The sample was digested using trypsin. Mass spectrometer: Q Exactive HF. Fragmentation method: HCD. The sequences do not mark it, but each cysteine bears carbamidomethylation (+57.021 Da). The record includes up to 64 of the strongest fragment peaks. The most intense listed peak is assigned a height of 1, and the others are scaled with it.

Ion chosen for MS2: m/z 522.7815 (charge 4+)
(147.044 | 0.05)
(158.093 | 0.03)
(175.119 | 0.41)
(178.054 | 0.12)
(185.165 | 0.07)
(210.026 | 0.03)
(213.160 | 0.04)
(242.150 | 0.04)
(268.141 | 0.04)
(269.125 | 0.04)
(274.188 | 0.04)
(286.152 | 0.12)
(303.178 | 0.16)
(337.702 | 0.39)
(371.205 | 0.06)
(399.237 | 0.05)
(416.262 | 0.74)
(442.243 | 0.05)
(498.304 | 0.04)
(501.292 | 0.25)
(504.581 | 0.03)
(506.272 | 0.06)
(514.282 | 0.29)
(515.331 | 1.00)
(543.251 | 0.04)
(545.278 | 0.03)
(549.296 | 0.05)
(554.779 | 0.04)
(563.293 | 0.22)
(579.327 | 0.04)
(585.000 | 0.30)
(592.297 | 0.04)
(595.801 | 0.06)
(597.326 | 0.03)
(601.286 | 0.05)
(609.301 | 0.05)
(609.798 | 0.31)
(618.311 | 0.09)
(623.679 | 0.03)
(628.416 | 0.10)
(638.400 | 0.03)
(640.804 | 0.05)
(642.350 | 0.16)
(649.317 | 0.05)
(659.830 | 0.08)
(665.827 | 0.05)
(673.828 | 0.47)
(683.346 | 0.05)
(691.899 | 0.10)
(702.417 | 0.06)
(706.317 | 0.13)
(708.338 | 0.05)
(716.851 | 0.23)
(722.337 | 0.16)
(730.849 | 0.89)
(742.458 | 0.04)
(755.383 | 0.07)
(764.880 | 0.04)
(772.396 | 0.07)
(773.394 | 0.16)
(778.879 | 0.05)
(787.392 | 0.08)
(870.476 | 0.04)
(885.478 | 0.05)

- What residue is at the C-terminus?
  Arginine, R.

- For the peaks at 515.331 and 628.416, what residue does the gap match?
  The gap comes to 113.085. The residue that fits is leucine or isoleucine (L/I), residue mass 113.084.

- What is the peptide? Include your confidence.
  YGDVRN(+0.98)GRGLEQNIVLQR - 0.98

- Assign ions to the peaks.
  - 175.12: y1
- 303.18: y2
- 416.26: y3
- 515.33: y4
- 628.42: y5
- 742.46: y6
- 691.90: y12^2
- 585.00: y15^3
- 642.35: y17^3
- 706.32: b6
- 545.28: b10^2
- 609.80: b11^2
- 673.83: b12^2
- 730.85: b13^2
- 787.39: b14^2
- 158.09: y1-NH3
- 286.15: y2-NH3
- 399.24: y3-NH3
- 498.30: y4-NH3
- 601.29: b11-NH3^2
- 722.34: b13-NH3^2
- 778.88: b14-NH3^2
- 185.17: int. IV-CO
- 213.16: int. IV
- 242.15: int. LQ
- 371.21: int. DVR

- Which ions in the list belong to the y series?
  y1, y2, y3, y4, y5, y6, y12, y15 and y17.

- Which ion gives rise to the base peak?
  m/z: 515.331 | Ion: y4 | Description: the last 4 residues (VLQR), charge 1+

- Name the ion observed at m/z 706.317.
  The annotation at m/z 706.317 is b6, which stands for the first 6 residues (YGDVRN), charge 1+.